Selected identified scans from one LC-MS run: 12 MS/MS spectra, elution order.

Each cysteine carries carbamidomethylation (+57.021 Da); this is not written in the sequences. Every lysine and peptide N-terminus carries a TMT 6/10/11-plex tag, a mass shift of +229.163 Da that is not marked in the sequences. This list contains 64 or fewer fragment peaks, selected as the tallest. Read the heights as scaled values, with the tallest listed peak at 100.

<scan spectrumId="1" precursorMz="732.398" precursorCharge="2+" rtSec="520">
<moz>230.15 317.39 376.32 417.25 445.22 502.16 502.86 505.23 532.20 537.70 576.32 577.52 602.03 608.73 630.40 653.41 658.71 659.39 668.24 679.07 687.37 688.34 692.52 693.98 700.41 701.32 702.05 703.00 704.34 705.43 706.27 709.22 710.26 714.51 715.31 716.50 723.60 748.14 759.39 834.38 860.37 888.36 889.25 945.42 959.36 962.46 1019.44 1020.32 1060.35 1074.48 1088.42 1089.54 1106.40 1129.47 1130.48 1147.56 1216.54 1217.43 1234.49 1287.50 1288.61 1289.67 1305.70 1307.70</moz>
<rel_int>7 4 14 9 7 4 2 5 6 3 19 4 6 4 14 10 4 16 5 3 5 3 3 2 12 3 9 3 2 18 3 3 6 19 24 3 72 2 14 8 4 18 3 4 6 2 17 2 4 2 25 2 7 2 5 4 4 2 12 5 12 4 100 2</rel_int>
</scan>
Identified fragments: y1 +K 376.32, y2 +E 505.23, y3 +A 576.32, y4 +E 705.43, y5 +E 834.38, y6 +Q 962.46, y7 +G 1019.44, y8 +Q 1147.56, b2 +SQ 445.22, b3 +G 502.16, b4 +Q 630.40, b5 +E 759.39, b6 +E 888.36, b7 +A 959.36, b8 +E 1088.42, y4-H2O 687.37, y6-NH3 945.42, y8-H2O 1129.47, y8-NH3 1130.48, a2 417.25, a6 860.37, precursor-H2O++ 723.60, y3 isotope 577.52, y4 isotope 706.27, b6 isotope 889.25, y7 isotope 1020.32, b8 isotope 1089.54
Putative peptide: SQGQEEAEK (confidence 99%)
PTMs: only the fixed ones; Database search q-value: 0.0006

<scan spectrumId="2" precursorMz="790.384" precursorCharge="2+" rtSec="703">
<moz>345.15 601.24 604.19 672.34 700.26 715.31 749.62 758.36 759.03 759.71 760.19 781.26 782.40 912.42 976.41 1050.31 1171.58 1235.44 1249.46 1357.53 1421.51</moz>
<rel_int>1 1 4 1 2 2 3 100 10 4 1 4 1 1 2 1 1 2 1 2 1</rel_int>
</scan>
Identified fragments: y6 604.19, b4 601.24, b5 +V 700.26, b7 +M[Oxidation]E 976.41, b10 +GSE 1249.46, precursor-H2O++ 781.26
Putative peptide: DNAAVM[Oxidation]EGSEVGR (confidence 90%)
PTMs: oxidation on M6; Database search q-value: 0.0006

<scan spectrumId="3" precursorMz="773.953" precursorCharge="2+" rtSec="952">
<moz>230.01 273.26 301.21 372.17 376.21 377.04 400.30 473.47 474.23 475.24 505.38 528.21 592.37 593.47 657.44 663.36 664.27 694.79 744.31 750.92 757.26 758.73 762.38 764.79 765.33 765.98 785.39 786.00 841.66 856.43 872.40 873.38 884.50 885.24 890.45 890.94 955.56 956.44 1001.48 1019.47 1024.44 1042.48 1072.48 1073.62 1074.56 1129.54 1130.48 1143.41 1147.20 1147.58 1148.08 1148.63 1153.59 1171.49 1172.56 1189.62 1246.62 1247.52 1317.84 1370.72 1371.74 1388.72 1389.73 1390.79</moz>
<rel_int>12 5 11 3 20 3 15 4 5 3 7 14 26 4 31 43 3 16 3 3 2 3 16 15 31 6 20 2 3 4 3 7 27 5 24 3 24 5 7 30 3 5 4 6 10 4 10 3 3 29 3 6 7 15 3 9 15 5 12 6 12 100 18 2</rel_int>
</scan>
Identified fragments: y1 +K 376.21, y2 +E 505.38, y3 +S 592.37, y4 +A 663.36, y5 +V 762.38, y6 +Q 890.45, y7 +E 1019.47, y8 +Q 1147.58, y9 +V 1246.62, b1 +A 301.21, b2 +V 400.30, b3 +Q 528.21, b4 +E 657.44, b5 +Q 785.39, b6 +V 884.50, b7 +A 955.56, b8 +S 1042.48, b9 +E 1171.49, y5-H2O 744.31, y6-H2O 872.40, y6-NH3 873.38, y7-H2O 1001.48, y8-H2O 1129.54, y8-NH3 1130.48, b8-H2O 1024.44, b9-H2O 1153.59, a1 273.26, a2 372.17, a6 856.43, precursor-H2O++ 765.33, y1 isotope 377.04, y3 isotope 593.47, y4 isotope 664.27, b7 isotope 956.44, b9 isotope 1172.56, y9 isotope 1247.52
Putative peptide: AVQEQVASEK (confidence 99%)
PTMs: only the fixed ones; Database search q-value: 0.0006

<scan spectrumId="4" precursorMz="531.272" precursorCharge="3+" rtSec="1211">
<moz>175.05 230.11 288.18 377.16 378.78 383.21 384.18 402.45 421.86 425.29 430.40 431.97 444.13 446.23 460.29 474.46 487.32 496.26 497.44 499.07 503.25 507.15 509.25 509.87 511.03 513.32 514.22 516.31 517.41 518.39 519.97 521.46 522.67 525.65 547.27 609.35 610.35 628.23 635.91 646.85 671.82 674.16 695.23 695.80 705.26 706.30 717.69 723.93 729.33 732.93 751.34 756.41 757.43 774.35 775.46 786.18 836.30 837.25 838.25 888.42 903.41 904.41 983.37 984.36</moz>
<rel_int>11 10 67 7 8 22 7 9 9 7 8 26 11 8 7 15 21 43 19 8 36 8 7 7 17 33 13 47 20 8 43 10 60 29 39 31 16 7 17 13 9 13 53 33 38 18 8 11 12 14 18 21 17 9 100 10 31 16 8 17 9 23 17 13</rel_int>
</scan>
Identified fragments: y1 +R 175.05, y3 +HA 383.21, y4 +I 496.26, y5 +I 609.35, y6 +F 756.41, y6++ 378.78, y7++ +M 444.13, y8++ +E 509.25, b4 705.26, b5 +M 836.30, b6 +F 983.37, y3 isotope 384.18, y4 isotope 497.44, y5 isotope 610.35, b4 isotope 706.30, b5 isotope 837.25, b6 isotope 984.36
Putative peptide: GECEMFIIHAR (confidence 99%)
PTMs: only the fixed ones; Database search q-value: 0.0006

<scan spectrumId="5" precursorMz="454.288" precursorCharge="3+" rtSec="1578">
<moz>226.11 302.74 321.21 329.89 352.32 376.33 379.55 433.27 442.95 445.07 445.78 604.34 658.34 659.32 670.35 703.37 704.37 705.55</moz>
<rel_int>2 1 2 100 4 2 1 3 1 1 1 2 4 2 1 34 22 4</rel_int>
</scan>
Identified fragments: y2 +GK 433.27, y4 +PQ 658.34, y4++ 329.89, b3 +NFL 604.34, b4 +V 703.37, b4++ 352.32, y4 isotope 659.32
Putative peptide: NFLVPQGK (confidence 98%)
PTMs: only the fixed ones; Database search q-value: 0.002

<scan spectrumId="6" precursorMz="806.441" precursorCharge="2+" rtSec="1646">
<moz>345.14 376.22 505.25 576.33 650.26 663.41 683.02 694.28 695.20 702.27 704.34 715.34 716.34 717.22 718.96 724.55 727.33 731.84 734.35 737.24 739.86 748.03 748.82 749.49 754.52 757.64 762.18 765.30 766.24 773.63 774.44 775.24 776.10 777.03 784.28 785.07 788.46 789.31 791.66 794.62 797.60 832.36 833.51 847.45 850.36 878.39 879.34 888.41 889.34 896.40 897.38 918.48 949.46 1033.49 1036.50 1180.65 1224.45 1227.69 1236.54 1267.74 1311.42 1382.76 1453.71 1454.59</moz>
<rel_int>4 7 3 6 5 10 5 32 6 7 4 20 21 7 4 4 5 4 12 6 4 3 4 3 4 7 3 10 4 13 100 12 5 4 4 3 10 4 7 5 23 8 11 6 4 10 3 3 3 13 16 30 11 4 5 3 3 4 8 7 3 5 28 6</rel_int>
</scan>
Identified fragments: y1 +K 376.22, y2 +E 505.25, y3 +A 576.33, y4 +S 663.41, y5 +A 734.35, y6 +L 847.45, y7 +A 918.48, y8 +D 1033.49, y9 +F 1180.65, y10 +S 1267.74, b1 +D 345.14, b4 +SFD 694.28, b5 +A 765.30, b6 +L 878.39, b7 +A 949.46, b8 +S 1036.50, b10 +AE 1236.54, y5-H2O 716.34, a6 850.36, precursor-H2O++ 797.60, b4 isotope 695.20, y5-H2O isotope 717.22, b5 isotope 766.24, b6 isotope 879.34
Putative peptide: DSFDALASAEK (confidence 99%)
PTMs: only the fixed ones; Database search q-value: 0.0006

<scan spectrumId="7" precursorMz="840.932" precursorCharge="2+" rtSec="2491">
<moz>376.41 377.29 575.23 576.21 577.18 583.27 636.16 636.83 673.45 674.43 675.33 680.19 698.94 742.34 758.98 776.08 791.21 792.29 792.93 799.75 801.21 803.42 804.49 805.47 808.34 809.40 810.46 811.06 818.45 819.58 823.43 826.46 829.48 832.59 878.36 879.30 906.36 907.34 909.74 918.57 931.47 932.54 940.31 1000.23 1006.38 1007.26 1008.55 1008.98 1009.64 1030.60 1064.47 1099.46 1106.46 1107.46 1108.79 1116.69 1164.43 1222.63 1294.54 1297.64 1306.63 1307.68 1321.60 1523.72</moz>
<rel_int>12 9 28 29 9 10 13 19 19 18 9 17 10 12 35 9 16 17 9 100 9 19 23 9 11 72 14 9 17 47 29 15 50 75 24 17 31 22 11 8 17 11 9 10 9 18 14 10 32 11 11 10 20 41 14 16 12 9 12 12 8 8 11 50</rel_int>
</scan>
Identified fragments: y6 803.42, y9 +TSD 1106.46, b3 +MVD 575.23, b6 +TSD 878.36, b7 +E 1007.26, b9 +WI 1306.63, b6 isotope 879.30, b9 isotope 1307.68
Putative peptide: MVDTSDEWIVTR (confidence 90%)
PTMs: only the fixed ones; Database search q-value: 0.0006

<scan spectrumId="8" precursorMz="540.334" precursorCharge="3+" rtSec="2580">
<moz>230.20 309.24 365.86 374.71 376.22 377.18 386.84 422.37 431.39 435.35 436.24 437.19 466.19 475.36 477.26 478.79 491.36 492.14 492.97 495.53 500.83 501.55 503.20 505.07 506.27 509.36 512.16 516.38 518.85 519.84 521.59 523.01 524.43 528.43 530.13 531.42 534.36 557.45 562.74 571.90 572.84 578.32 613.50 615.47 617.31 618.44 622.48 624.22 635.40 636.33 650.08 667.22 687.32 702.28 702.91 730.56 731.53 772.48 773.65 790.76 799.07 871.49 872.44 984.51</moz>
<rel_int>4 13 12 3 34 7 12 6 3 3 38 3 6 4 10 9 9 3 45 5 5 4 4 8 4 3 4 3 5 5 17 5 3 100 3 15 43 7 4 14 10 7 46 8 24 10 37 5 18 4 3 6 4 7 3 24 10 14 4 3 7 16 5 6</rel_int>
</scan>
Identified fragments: y1 +K 376.22, y2 +T 477.26, y3 +T 578.32, y4 +G 635.40, y5++ +L 374.71, b5 772.48, b5++ 386.84, b6 +V 871.49, b6++ 436.24, b7 +L 984.51, b7++ 492.97, b8++ +G 521.59, b9++ +T 571.90, b10++ +T 622.48, y4-H2O 617.31, y5-H2O++ 365.86, b10-H2O++ 613.50, precursor-H2O+++ 534.36, y1 isotope 377.18, y4-H2O isotope 618.44, y4 isotope 636.33, b5 isotope 773.65, b6 isotope 872.44
Putative peptide: TLAQEVLGTTK (confidence 99%)
PTMs: only the fixed ones; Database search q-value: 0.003

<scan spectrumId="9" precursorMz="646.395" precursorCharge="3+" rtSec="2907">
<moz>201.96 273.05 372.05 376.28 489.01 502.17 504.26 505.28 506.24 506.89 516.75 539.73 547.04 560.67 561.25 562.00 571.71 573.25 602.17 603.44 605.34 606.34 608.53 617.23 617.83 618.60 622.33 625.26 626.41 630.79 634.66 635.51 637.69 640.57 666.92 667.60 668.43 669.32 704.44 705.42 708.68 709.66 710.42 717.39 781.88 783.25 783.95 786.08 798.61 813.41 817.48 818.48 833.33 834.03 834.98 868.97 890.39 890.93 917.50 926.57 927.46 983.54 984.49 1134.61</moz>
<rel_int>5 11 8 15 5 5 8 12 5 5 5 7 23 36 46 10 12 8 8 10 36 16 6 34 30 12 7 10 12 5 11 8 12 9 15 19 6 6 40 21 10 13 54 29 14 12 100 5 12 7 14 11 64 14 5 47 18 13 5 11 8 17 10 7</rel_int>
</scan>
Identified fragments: y1 +K 376.28, y2 +Q 504.26, y3 +T 605.34, y4 +V 704.44, y5 +L 817.48, b5 813.41, b6 +I 926.57, b7 +G 983.54, b8++ +H 561.25, b9++ +L 617.23, b10++ +V 666.92, b11++ +T 717.39, b12++ +Q 781.88, precursor-H2O+++ 640.57, y3 isotope 606.34, y4 isotope 705.42, b6 isotope 927.46, b7 isotope 984.49
Putative peptide: VQENLIGHLVTQK (confidence 99%)
PTMs: only the fixed ones; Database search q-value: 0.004

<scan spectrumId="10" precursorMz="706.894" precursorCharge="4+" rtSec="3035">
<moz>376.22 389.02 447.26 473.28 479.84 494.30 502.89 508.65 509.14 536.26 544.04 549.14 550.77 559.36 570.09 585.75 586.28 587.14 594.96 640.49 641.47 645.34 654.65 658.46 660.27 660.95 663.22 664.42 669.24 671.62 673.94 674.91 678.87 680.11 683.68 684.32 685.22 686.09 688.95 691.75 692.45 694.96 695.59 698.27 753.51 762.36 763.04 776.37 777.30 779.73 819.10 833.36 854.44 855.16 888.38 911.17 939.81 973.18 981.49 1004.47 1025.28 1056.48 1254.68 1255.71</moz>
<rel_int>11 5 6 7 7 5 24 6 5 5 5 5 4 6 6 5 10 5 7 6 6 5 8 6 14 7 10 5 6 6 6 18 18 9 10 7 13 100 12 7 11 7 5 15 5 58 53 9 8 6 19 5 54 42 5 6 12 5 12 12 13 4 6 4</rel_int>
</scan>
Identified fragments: y6 762.36, y12++ 819.10, y13++ +A 854.44, y14++ +I 911.17, y15++ +G 939.81, y17++ +GN 1025.28, y17+++ 683.68, b5 663.22, b6 +I 776.37, b7 +G 833.36, b9 +NG 1004.47, b11++ +IA 594.96, b9++ or y11-H2O+++ 502.89, b11-H2O++ or b11-NH3++ 586.28
Putative peptide: MGSTGIGNGIAIPHGKLEEDTLR (confidence 99%)
PTMs: only the fixed ones; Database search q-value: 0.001

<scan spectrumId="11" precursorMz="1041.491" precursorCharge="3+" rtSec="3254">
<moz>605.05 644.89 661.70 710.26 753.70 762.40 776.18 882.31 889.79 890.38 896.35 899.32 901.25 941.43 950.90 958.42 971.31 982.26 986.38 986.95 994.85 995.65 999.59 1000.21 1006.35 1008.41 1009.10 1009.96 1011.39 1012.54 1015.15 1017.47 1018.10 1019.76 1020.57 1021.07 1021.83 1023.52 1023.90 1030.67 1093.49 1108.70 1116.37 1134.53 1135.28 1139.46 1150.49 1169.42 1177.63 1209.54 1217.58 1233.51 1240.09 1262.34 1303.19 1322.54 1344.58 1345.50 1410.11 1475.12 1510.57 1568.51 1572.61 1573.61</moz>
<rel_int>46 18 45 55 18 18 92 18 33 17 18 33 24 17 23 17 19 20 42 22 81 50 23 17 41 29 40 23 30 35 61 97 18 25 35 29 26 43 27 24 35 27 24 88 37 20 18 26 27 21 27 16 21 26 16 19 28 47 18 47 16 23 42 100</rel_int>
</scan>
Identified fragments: y10 1134.53, y12 +PI 1344.58, y14 +PM 1572.61, y16++ +PM 901.25, y17++ +N 958.42, y20++ +DAD 1108.70, b8 1093.49, b9++ +D 605.05, b10 +N 1322.54, b10++ 661.70, b11++ +P 710.26, b12++ +M 776.18, b14++ +PM 889.79, b16++ +PI 994.85, b23++ 1345.50, b24++ +E 1410.11, b25++ +E 1475.12, y10-H2O 1116.37
Putative peptide: QANVQHDADNPMPMPIPEGAFAEEER (confidence 90%)
PTMs: only the fixed ones; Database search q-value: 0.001

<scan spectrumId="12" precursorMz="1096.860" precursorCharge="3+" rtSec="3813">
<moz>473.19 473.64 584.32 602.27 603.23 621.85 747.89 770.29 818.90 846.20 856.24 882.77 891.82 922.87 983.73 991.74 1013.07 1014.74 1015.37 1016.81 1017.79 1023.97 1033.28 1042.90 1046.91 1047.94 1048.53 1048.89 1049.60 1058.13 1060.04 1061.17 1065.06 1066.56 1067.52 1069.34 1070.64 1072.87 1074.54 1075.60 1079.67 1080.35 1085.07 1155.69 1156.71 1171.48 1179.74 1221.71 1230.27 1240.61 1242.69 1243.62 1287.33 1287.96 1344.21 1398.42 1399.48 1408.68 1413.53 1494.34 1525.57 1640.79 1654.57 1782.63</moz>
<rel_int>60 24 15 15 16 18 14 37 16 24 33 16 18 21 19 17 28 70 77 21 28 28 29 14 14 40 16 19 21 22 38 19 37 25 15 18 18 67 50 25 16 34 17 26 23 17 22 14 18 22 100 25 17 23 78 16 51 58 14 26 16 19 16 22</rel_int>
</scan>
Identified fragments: y2 +PK 473.19, y3 +E 602.27, y8 1155.69, y9 +S 1242.69, y9++ 621.85, b12 1654.57, b13++ +G 856.24, b14 +A 1782.63, b14++ 891.82, b16++ +TY 1023.97, b21++ 1287.96, b22++ +I 1344.21, b23++ +E 1408.68, y3-H2O 584.32, b12-H2O++ 818.90, b23-H2O++ 1399.48, y8 isotope 1156.71, y9 isotope 1243.62
Putative peptide: SPDQYGDNCEVCGATYSPTELIEPK (confidence 90%)
PTMs: only the fixed ones; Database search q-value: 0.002

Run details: The sample under study is from Escherichia coli. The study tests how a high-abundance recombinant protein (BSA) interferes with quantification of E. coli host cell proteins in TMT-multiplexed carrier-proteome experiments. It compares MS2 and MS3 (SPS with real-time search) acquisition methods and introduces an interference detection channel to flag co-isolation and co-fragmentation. Recorded for this sample: strain: DH5-alpha; material: cell lysate digest; medium: LB broth. Protease used: trypsin. Instrument: Orbitrap Fusion; fragmentation: CID. Low-resolution MS/MS; allow 0.5 m/z on fragment masses.